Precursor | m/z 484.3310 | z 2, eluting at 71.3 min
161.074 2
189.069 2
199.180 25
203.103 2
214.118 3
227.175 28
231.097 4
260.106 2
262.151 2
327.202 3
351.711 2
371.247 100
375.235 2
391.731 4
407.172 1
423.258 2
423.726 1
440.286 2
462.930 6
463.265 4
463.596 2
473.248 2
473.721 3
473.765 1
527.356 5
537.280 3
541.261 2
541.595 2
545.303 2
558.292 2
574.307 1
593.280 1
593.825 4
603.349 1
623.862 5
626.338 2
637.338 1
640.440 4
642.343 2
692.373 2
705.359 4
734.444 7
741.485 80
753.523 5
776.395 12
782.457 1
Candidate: none found
Precursor neutral mass: 966.647 Da

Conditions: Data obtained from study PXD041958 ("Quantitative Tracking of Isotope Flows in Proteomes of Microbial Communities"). Sample details: organism: acid mine drainage microbial community; material: biofilm; time: time point 0; setting: laboratory bioreactor, 40 °C, aerobic. Digested with trypsin. Mass spectrometer: LTQ Orbitrap Velos. Fragmentation method: CID.